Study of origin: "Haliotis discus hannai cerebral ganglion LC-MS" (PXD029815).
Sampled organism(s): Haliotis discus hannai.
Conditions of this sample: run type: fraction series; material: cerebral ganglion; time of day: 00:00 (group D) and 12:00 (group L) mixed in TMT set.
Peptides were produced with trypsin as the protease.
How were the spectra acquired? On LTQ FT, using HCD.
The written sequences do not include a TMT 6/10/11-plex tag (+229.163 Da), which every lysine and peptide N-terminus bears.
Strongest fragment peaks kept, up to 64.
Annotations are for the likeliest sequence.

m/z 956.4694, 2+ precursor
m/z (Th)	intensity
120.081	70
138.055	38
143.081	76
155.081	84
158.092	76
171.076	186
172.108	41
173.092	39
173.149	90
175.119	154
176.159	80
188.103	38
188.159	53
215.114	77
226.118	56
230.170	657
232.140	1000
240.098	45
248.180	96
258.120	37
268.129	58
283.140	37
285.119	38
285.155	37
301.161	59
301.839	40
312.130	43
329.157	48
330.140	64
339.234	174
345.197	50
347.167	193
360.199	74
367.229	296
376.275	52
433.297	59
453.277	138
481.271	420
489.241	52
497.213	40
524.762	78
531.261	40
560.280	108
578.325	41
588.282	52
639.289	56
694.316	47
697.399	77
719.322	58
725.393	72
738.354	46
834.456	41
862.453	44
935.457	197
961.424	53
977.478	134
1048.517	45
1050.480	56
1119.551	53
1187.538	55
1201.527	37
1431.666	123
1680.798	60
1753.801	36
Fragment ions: y1 175.12 | y2 232.14 | y3 347.17 | y6 694.32 | y9 935.46 | y10 1050.48 | y11 1187.54 | y13 1431.67 | b1 367.23 | b2 481.27 | b3 578.33 | b4 725.39 | b5 862.45 | b6 977.48 | b7 1048.52 | b7 2+ 524.76 | b8 1119.55 | b8 2+ 560.28 | b13 1680.80 | y1-NH3 158.09 | y2-NH3 215.11 | y3-H2O 329.16 | y3-NH3 330.14 | a1 339.23 | a2 453.28 | a4 697.40 | a5 834.46 | internal AA 143.08 | internal PFHD 497.21 | internal PFHDAA 639.29 | immonium F 120.08 | tag ion 230.17
Matches:
1. HNPFHDAAVAFEN(deam)GR	99%
Mods: deamidation on N13
Formula: C82[13C]4H123N24[15N]O25
Theoretical neutral mass: 1910.9226 Da
Precursor mass error: +0.8 ppm
Matched intensity: 73%
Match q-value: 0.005
Neutral mass: 1910.924 Da
Residues the ladder does not order: A10-E12